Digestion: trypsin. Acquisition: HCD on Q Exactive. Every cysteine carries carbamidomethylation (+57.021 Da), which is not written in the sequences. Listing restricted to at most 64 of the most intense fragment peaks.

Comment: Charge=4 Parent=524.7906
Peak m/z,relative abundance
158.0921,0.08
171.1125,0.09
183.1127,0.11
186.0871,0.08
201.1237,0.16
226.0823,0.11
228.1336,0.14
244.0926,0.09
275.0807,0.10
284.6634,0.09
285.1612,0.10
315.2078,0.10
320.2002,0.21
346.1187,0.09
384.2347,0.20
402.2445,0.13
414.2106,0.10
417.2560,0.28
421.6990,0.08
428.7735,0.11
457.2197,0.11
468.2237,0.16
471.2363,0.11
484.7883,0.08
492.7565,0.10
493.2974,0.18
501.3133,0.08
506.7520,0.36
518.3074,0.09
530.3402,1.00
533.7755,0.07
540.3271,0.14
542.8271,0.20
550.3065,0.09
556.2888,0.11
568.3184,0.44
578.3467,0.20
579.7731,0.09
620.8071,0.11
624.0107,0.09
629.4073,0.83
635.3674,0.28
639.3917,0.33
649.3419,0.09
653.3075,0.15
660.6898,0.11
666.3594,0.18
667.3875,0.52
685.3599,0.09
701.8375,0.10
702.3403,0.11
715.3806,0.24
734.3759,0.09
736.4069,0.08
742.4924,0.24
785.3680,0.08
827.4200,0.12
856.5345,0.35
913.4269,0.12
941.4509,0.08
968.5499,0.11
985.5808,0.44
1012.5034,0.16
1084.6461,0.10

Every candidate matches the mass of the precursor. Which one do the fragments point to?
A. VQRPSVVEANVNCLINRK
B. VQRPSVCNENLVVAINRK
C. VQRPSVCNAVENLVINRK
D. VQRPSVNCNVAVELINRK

C = VQRPSVCNAVENLVINRK. b and y ions that find a matching peak: 9 for A, 15 for B, 29 for C and 12 for D.

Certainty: 0.99
Peak assignments: 158.0921 -> int(NA-CO); 171.1125 -> int(AV); 186.0871 -> int(NA); 226.0823 -> int(EN-H2O); 228.1336 -> b2; 244.0926 -> int(EN); 275.0807 -> int(CN); 284.6634 -> b5++; 315.2078 -> y5++; 346.1187 -> int(CNA); 384.2347 -> b3; 414.2106 -> b7++; 417.2560 -> y3; 428.7735 -> y7++; 471.2363 -> b8++; 493.2974 -> y8++; 506.7520 -> b9++; 530.3402 -> y4; 540.3271 -> a5; 542.8271 -> y9++; 550.3065 -> b5-H2O; 556.2888 -> b10++; 568.3184 -> b5; 578.3467 -> y10++; 620.8071 -> b11++; 629.4073 -> y5; 635.3674 -> y11++; 639.3917 -> a6; 666.3594 -> y17+++; 667.3875 -> b6; 715.3806 -> y12++; 734.3759 -> b13++; 742.4924 -> y6; 827.4200 -> b7; 856.5345 -> y7; 941.4509 -> b8; 968.5499 -> y8-NH3; 985.5808 -> y8; 1012.5034 -> b9; 1084.6461 -> y9